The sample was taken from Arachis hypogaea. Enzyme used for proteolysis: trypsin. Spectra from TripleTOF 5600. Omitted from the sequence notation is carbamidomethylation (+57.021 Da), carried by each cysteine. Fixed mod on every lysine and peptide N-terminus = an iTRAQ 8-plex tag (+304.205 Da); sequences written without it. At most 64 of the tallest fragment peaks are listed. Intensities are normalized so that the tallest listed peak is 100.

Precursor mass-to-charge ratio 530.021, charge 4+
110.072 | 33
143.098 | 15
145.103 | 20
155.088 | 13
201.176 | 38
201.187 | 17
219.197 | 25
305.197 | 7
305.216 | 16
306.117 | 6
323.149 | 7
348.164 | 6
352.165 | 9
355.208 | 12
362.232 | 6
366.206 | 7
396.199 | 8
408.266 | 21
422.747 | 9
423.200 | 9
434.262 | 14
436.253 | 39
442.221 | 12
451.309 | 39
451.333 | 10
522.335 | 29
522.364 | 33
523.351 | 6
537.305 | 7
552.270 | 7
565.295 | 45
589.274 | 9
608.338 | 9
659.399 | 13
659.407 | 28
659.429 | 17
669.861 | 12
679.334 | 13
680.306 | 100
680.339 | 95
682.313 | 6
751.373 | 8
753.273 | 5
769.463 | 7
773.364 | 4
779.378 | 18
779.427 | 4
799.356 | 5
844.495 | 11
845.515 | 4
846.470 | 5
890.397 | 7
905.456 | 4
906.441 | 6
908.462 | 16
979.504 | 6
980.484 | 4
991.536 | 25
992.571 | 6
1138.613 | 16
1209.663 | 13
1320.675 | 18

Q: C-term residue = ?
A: Lysine, K.

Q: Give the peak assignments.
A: y2 (522.364) | y3 (659.407) | y5 (844.495) | y5^2 (422.747) | y7 (1138.613) | y8 (1209.663) | y9^2 (669.861) | b1 (436.253) | b2 (565.295) | b4 (779.378) | y4-H2O (769.463) | y9-H2O (1320.675) | a2 (537.305) | int(FFG) (352.165) | int(AFFG) (423.200) | imm. H (110.072)

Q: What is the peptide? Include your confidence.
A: MEDVEAFFGQHAK, probability 0.99